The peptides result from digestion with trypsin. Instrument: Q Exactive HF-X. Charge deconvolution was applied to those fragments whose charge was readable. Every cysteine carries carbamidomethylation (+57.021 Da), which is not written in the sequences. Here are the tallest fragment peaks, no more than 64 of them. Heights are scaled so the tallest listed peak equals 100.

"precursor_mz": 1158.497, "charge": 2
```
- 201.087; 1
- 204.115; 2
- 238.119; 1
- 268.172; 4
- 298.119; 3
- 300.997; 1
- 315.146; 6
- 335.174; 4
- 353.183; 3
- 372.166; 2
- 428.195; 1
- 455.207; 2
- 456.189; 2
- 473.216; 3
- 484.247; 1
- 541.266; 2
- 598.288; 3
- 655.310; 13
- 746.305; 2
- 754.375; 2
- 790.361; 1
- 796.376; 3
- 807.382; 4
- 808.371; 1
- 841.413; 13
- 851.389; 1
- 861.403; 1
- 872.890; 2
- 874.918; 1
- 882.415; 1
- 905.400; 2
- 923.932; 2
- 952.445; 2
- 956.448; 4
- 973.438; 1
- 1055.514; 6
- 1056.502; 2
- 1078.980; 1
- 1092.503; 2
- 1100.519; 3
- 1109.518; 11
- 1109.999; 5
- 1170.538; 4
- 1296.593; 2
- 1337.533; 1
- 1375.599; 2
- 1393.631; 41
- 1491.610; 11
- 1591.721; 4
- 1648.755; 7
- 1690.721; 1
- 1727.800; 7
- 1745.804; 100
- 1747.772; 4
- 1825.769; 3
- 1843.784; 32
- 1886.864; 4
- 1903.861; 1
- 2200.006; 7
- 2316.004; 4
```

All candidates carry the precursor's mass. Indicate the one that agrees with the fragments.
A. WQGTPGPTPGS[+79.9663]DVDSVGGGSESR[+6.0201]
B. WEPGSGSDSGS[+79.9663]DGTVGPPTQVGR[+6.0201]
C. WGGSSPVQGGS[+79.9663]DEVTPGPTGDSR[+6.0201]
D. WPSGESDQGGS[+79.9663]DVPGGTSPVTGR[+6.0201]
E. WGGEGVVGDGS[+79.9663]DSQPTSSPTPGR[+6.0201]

A, which is WQGTPGPTPGS[+79.9663]DVDSVGGGSESR[+6.0201]. Matched b and y ions by option: 17 for A, 1 for B, 3 for C, 1 for D and 0 for E.

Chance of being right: 99%
Assignments:
268.172,y2+
484.247,y4+
541.266,y5+
598.288,y6+
655.310,y7+
754.375,y8+
841.413,y9+
956.448,y10+
1055.514,y11+
1170.538,y12+
1337.533,y13+
1491.610,y15+
746.305,y15++
1843.784,y19+
315.146,b2+
372.166,b3+
473.216,b4+
1296.593,y14-H3PO4+
1393.631,y15-H3PO4+
1591.721,y17-H3PO4+
796.376,y17-H3PO4++
1648.755,y18-H3PO4+
1745.804,y19-H3PO4+
1825.769,y19-H2O+
923.932,y20-H3PO4++
1903.861,y21-H3PO4+
952.445,y21-H3PO4++
298.119,b2-NH3+
455.207,b4-H2O+
456.189,b4-NH3+
807.382,b8-H2O+
808.371,b8-NH3+
1109.518,prec-H3PO4++
2316.004,prec+
353.183,int TPGP